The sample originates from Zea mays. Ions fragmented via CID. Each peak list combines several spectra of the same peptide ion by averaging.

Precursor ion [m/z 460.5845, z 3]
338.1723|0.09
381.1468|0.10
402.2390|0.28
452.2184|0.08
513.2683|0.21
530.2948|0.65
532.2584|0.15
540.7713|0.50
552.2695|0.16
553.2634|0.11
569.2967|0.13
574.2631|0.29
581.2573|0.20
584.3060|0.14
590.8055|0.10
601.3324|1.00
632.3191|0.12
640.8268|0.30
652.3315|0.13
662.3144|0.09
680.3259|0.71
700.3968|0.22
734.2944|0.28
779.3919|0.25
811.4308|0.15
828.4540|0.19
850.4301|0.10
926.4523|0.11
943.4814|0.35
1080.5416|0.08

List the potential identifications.
  VTVHDQVAQNLR	almost certain, 99%

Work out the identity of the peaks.
338.1723,TVH internal
381.1468,HDQ internal
402.2390,y3
513.2683,y4-NH3
530.2948,y4
532.2584,y9-NH3 2+
540.7713,y9 2+
552.2695,b5
553.2634,b5 isotope
584.3060,y5-NH3
601.3324,y5
632.3191,y11-NH3 2+
640.8268,y11 2+
652.3315,a6
662.3144,b6-H2O
680.3259,b6
700.3968,y6
779.3919,b7
811.4308,y7-NH3
828.4540,y7
850.4301,b8
926.4523,y8-NH3
943.4814,y8
1080.5416,y9

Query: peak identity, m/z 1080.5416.
The signal at m/z 1080.5416 is annotated y9: the last 9 residues (HDQVAQNLR), charge 1+.

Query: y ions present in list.
y3, y4, y5, y6, y7, y8, y9 and y11.

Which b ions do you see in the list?
b5, b6, b7 and b8.

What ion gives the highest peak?
m/z: 601.3324 | Ion: y5 | Description: the last 5 residues (AQNLR), charge 1+